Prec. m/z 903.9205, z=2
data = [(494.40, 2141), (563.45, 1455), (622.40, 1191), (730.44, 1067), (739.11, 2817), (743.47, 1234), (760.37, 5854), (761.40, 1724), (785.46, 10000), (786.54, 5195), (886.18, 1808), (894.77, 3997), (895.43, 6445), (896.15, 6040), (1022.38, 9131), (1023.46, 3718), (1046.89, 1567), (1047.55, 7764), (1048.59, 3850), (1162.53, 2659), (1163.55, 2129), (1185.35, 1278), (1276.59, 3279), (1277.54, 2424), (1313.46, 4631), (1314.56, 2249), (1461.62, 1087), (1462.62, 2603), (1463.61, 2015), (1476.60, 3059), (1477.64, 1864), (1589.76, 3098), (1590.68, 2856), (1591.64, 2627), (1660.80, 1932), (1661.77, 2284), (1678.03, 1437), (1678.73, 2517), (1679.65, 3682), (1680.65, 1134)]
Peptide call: KSEWNDFDYQYIAK
How sure: 0.99
Precursor mass error: +0.2 ppm
Intensity explained: 75%
Protein: NAD(P)H-quinone oxidoreductase subunit H (ndhH, Q8KX37)
Residues: 301-314
Matched peaks: 785.46 = y6 | 1022.38 = b8 | 1047.55 = y8 | 760.37 = b6 | 786.54 = y6 iso1 | 1313.46 = b10 | 894.77 = precursor-H2O^2 | 1048.59 = y8 iso1 | 1023.46 = b8 iso1 | 1276.59 = y10 | 1589.76 = b12 | 1476.60 = b11 | 1590.68 = b12 iso1 | 1162.53 = y9 | 1462.62 = y11 | 1678.73 = y13 | 1277.54 = y10 iso1 | 1661.77 = y13-NH3 | 1314.56 = b10 iso1 | 494.40 = y4 | 1163.55 = y9 iso1 | 1463.61 = y11 iso1 | 1660.80 = b13 | 1477.64 = b11 iso1 | 761.40 = b6 iso1 | 1185.35 = b9 | 622.40 = y5

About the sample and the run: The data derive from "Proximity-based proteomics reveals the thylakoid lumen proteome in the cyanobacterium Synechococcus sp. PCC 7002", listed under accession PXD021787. The study's record names Synechococcus sp. and Picosynechococcus sp. PCC 7002. Conditions of this sample: strain: PCC 7002; material: cells; medium: A+ medium, 37 °C, continuous light; treatment: biotin-phenol 2.5 mM 30 min then H2O2 10 mM 1 min (APEX2 labelling); extract: streptavidin enrichment of biotinylated proteins, on-bead trypsin digest. The peptides come from proteins digested with trypsin. Instrument: Q Exactive HF-X. Fragments were measured at unit resolution, so match them within 0.5 m/z.